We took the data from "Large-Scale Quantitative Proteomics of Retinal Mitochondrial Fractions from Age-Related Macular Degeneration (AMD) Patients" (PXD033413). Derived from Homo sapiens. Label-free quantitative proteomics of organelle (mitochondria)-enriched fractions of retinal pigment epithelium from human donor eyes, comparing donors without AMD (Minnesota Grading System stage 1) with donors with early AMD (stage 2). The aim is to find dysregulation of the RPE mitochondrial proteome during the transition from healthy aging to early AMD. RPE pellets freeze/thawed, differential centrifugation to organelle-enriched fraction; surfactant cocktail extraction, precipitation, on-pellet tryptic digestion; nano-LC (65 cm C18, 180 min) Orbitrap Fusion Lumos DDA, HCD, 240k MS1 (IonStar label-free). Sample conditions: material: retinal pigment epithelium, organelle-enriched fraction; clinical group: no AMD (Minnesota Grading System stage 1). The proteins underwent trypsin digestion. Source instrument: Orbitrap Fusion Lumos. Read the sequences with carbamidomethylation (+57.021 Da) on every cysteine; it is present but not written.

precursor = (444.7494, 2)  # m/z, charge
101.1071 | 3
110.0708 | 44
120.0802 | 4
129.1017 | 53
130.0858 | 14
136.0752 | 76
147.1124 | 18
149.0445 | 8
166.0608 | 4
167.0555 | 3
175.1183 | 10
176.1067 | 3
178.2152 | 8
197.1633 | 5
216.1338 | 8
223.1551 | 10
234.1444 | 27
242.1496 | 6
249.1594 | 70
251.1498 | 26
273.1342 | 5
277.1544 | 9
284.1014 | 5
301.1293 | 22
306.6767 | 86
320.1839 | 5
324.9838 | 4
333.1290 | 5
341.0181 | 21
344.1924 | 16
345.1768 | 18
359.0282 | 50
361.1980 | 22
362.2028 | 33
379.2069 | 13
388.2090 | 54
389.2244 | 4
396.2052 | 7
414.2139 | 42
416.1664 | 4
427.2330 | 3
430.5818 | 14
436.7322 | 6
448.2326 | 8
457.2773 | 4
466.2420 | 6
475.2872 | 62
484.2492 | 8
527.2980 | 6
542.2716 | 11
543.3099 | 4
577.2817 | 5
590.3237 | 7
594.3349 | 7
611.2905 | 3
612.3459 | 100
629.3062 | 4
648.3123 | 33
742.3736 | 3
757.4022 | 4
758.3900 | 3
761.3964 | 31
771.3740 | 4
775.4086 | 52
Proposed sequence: IYHLQSK (0.99)
Mods: none
Chemical formula: C41H65N11O11
Theoretical neutral mass: 887.4865 Da
Cleavages seen: 6 of 6
Source protein: Phosphatidylinositol transfer protein alpha isoform (PITPNA, Q00169)
Residues: 61-67
Species: Homo sapiens
Residues whose order the peaks leave open: none
Annotation: 612.3459 -> y5; 306.6767 -> y5²⁺; 136.0752 -> imm Y; 249.1594 -> a2; 475.2872 -> y4; 388.2090 -> y6²⁺; 129.1017 -> y1-H2O; 775.4086 -> y6; 110.0708 -> imm H; 414.2139 -> b3; 362.2028 -> y3; 234.1444 -> y2; 251.1498 -> int(HL); 301.1293 -> int(YH); 345.1768 -> y3-NH3; 147.1124 -> y1; 344.1924 -> y3-H2O; 130.0858 -> y1-NH3; 379.2069 -> y6-H2O²⁺; 542.2716 -> int(YHLQ); 223.1551 -> int(HL-CO); 277.1544 -> b2; 216.1338 -> y2-H2O; 594.3349 -> y5-H2O; 396.2052 -> b3-H2O; 242.1496 -> int(LQ); 527.2980 -> b4; 466.2420 -> int(HLQS); 273.1342 -> int(YH-CO); 757.4022 -> y6-H2O; 457.2773 -> y4-H2O; 758.3900 -> y6-NH3; 101.1071 -> imm K